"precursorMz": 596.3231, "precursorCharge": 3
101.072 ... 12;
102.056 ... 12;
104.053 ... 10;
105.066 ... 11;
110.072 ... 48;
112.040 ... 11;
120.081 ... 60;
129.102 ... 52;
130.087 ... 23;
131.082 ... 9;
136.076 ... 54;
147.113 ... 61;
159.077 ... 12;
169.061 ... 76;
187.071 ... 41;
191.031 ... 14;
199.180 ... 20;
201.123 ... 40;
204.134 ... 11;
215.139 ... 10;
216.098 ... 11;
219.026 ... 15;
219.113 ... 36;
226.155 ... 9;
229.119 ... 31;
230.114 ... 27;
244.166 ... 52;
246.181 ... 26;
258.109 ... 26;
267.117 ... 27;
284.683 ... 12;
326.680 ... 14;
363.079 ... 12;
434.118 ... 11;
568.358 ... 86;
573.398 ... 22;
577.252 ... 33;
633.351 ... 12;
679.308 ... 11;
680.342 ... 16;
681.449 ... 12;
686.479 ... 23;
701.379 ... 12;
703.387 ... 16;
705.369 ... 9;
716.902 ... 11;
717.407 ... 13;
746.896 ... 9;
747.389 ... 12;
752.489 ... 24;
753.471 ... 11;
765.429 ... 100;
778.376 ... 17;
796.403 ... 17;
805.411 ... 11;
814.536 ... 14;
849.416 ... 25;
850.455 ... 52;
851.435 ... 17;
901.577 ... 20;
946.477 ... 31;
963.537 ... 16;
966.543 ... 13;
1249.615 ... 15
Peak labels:
147.11 y1 +K
568.36 y5
284.68 y5^2
681.45 y6 +L
716.90 y13^2
765.43 y14^2 +P
187.07 b2 +[Acetyl]-SG
258.11 b3 +A
129.10 y1-H2O
130.09 y1-NH3
201.12 y2-NH3
169.06 b2-H2O
102.06 a1
159.08 a2
230.11 a3
679.31 internal PPSYSF
120.08 immonium F
136.08 immonium Y
717.41 y13^2 13C
Rank 1: [Acetyl]-SGAPPSYSFVALPPRAK, 90%
PTMs: acetylation on the N-terminus; Formula: C83H127N21O23; Precursor mass error: +3.4 ppm; Explained intensity: 46%; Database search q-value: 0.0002; Measured neutral mass: 1785.947 Da; Stretches of unproven order: S1-G2, P5-A11, P13-A16

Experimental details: The sample analysed here came from Mus musculus. The digestion used trypsin. MS/MS on Q Exactive HF, fragmentation by HCD.